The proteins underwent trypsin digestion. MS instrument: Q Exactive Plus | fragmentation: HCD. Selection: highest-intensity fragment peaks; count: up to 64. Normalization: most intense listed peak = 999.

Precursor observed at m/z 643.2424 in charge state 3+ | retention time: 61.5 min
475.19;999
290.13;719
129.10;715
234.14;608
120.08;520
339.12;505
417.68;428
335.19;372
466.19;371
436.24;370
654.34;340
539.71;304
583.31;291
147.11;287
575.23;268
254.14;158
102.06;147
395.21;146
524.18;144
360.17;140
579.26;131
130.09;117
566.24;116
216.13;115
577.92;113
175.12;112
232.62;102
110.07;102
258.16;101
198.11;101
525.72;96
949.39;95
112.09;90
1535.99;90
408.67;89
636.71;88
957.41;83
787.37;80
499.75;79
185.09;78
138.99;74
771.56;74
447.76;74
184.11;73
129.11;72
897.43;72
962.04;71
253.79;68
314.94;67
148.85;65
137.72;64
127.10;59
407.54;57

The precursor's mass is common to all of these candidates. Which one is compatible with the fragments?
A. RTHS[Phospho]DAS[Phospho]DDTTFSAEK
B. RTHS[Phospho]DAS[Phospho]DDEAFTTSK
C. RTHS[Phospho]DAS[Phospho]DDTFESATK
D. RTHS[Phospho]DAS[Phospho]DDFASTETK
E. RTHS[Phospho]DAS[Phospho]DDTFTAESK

RTHS[Phospho]DAS[Phospho]DDEAFTTSK, candidate B.

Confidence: confident
Ions assigned: imm E = 102.06 | imm H = 110.07 | imm R-NH3 = 112.09 | imm F = 120.08 | y1-H2O = 129.10 | y1-NH3 = 130.09 | y1 = 147.11 | b3^2 = 198.11 | y2-H2O = 216.13 | b4-H3PO4^2 = 232.62 | y2 = 234.14 | b2 = 258.16 | b5-H3PO4^2 = 290.13 | y3 = 335.19 | b5^2 = 339.12 | b3 = 395.21 | y4 = 436.24 | b9-H3PO4^2 = 524.18 | b5-H3PO4 = 579.26 | y5 = 583.31 | y6 = 654.34